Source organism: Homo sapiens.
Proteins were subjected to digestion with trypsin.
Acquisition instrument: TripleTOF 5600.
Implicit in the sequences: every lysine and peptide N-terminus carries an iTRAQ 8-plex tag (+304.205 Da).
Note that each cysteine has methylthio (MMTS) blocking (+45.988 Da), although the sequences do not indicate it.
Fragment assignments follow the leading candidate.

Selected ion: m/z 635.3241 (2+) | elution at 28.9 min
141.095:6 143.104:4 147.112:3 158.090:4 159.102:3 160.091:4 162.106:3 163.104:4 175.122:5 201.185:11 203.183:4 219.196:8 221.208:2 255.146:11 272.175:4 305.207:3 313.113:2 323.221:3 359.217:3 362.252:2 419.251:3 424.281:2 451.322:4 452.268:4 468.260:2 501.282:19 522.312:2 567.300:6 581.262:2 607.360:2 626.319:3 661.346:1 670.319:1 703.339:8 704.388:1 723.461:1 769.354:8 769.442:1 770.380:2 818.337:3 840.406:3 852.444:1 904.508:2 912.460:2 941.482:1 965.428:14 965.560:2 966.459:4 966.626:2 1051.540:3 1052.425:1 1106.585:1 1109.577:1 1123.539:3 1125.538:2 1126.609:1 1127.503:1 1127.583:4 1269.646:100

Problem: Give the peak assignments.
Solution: 158.090 y1-NH3+; 175.122 y1+; 255.146 y2-NH3+; 272.175 y2+; 424.281 a1+; 501.282 y5+; 567.300 b2+; 626.319 p-H2O++; 703.339 y7+; 769.354 b4+; 840.406 b5+; 1269.646 p+

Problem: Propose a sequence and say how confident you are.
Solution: FDSDAASPR [0.99]

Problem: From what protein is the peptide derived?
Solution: HLA class I histocompatibility antigen, B alpha chain (HLA-B, P01889), residues 60 to 68 (shared; other genes: 1).

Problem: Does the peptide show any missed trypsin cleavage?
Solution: The peptide contains none.

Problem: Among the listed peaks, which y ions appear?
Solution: y1, y2, y5 and y7.

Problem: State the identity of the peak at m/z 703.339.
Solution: Identity of m/z 703.339: y7+ - the last 7 residues (SDAASPR), charge 1+.